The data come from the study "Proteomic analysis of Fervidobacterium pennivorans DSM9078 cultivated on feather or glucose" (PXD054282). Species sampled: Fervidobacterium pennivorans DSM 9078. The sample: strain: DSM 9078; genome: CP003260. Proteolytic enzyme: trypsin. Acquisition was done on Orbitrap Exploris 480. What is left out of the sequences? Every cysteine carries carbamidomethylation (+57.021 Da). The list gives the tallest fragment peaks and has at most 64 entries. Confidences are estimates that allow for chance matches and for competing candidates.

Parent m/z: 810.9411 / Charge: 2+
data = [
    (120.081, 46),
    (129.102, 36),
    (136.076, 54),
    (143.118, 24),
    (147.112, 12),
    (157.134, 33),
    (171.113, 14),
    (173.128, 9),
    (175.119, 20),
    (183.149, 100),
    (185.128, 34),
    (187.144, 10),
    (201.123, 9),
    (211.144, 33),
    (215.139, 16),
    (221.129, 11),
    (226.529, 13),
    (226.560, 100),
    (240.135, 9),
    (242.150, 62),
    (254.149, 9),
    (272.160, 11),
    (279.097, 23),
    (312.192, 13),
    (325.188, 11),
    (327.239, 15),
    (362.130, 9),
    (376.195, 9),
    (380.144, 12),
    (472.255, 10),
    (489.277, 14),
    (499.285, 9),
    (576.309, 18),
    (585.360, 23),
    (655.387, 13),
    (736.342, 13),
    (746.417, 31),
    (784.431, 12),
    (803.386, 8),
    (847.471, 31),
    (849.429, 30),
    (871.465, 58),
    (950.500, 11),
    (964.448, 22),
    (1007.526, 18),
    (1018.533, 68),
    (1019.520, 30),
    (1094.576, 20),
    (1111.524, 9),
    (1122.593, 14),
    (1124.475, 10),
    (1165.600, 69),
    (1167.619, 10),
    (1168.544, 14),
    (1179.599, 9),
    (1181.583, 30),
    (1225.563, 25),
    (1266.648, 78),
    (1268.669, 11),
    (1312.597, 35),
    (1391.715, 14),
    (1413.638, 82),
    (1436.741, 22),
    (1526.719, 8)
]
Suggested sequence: ALGLTFFSERPGNVL (0.99)
Formula: C75H117N19O21 | Calculated mass: 1619.8671 Da | Source protein: Serine-pyruvate aminotransferase/archaeal aspartate aminotransferase (Ferpe_0342, H9UAE0) | Position in protein: 278-292 | Taxon: Fervidobacterium pennivorans | Measured neutral mass: 1619.868 Da | Cleavage: one end was not made by the enzyme
Explained peaks: 1266.648 is y11, 1165.600 is y10, 1018.533 is y9, 242.150 is b3, 871.465 is y8, 120.081 is F immonium, 185.128 is b2, 157.134 is a2, 1436.741 is y13, 1122.593 is b10, 655.387 is y6, 784.431 is y7, 272.160 is internal-GLT, 254.149 is internal-GLT-H2O, 499.285 is y5